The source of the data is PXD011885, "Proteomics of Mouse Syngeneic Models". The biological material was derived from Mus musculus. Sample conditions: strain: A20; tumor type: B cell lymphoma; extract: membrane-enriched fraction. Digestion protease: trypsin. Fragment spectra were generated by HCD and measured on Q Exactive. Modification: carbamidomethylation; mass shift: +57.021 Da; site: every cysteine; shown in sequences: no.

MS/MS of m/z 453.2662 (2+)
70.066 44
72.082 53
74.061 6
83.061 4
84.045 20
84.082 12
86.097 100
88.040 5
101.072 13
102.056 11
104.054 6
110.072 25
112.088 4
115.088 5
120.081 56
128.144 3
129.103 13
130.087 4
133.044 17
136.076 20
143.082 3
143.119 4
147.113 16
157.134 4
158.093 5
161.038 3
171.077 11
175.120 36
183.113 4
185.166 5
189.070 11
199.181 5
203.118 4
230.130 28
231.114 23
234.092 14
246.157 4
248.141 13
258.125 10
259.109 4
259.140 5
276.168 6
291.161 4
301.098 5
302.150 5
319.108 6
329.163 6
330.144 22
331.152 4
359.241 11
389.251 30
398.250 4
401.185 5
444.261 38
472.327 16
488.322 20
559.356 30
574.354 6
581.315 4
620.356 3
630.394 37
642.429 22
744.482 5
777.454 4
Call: QFAAVLTR
Match probability: 0.99
Molecular formula: C41H68N12O11
Theoretical neutral mass: 904.5131 Da
Precursor error: +5.3 ppm
Matched intensity: 57%
Measured neutral mass: 904.518 Da
Fragment annotation: {"immonium L/I": 86.10, "immonium F": 120.08, "immonium V": 72.08, "parent-H2O 2+": 444.26, "y6": 630.39, "y1": 175.12, "y3": 389.25, "y5": 559.36, "b3-NH3": 330.14, "immonium Q-NH3": 84.05, "y4": 488.32, "a1": 101.07, "a2": 248.14, "b2-H2O": 258.13, "y2": 276.17, "immonium T": 74.06, "b3-H2O": 329.16, "AA-CO internal": 115.09, "y1-NH3": 158.09, "y2-NH3": 259.14, "b4-NH3": 401.19, "b2-NH3": 259.11, "immonium R-NH3": 112.09, "y7": 777.45, "AA internal": 143.08}